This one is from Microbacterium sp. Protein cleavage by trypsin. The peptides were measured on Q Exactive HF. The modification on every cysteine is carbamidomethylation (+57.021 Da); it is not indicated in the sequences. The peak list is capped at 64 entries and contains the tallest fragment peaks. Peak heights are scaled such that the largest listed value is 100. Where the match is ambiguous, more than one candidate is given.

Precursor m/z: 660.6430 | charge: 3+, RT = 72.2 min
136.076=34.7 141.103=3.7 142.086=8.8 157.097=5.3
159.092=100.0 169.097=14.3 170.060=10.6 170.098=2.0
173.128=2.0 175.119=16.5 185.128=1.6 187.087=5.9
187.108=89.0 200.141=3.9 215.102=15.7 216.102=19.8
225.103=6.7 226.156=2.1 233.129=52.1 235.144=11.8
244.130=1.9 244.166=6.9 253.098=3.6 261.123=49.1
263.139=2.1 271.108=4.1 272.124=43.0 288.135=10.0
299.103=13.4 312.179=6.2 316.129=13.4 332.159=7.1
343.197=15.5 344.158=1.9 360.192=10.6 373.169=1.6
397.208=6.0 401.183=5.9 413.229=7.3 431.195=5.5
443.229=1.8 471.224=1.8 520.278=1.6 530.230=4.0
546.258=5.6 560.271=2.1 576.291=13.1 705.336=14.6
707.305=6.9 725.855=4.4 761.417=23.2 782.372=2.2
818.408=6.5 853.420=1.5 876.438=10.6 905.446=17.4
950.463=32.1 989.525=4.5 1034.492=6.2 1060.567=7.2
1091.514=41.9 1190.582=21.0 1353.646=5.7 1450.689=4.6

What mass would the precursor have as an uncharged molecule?
M = (m/z − 1.00728) × 3 = 1978.907 Da.

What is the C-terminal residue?
Arginine [R].

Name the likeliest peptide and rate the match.
DVWEPYVGESIEYTHR
Match confidence: 99%

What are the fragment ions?
* 136.076 = imm. Y
* 157.097 = int(VG)
* 159.092 = imm. W
* 175.119 = y1
* 187.108 = a2
* 215.102 = b2
* 233.129 = int(PY-CO)
* 235.144 = int(YV-CO)
* 261.123 = int(PY)
* 263.139 = int(YV)
* 288.135 = int(WE-CO)
* 312.179 = y2
* 316.129 = int(WE)
* 360.192 = int(PYV)
* 401.183 = b3
* 413.229 = y3
* 530.230 = b4
* 546.258 = y9^2
* 576.291 = y4
* 705.336 = y5
* 725.855 = y12^2
* 818.408 = y6
* 905.446 = y7
* 1034.492 = y8
* 1091.514 = y9
* 1190.582 = y10
* 1353.646 = y11
* 1450.689 = y12